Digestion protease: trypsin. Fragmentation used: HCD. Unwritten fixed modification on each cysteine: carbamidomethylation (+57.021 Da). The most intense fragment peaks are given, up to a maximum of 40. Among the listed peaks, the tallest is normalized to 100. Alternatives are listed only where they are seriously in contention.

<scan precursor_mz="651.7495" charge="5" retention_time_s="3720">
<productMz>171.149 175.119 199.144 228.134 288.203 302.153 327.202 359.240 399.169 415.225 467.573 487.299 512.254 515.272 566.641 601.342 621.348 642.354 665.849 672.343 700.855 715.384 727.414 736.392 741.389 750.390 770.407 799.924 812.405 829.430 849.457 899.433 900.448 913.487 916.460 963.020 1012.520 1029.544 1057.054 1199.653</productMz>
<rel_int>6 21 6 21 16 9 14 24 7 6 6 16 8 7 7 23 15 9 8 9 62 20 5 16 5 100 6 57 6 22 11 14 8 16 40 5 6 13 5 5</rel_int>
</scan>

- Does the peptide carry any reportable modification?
  No modifications to list.

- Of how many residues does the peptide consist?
  Its length is 30 residues.

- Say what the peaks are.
  175.12 is y1, 288.20 is y2, 359.24 is y3, 487.30 is y4, 601.34 is y5, 715.38 is y6, 916.46 is y8, 1029.54 is y9, 515.27 is y9++, 1199.65 is y11, 665.85 is y12++, 621.35 is b5, 415.23 is b7++, 672.34 is b12++, 700.86 is b13++, 467.57 is b13+++, 750.39 is b14++, 799.92 is b15++, 849.46 is b16++, 566.64 is b16+++, 913.49 is b17++, 963.02 is b18++, 642.35 is b18+++, 1057.05 is b20++, 899.43 is y8-NH3, 1012.52 is y9-NH3, 770.41 is y14-H2O++, 741.39 is b14-H2O++, 171.15 is internal VV-CO, 199.14 is internal VV, 228.13 is internal LN, 302.15 is internal MGL, 327.20 is internal VVQ

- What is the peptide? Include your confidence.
  IRHVDAHATLNDGVVVQVMGLLSNNNQALR
Chance of being right: 0.99

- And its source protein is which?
  Ras GTPase-activating protein-binding protein 1 (G3BP1, Q13283), residues 77 to 106.

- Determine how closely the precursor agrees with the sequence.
  Against the calculated m/z of 651.7493, the error is +0.3 ppm.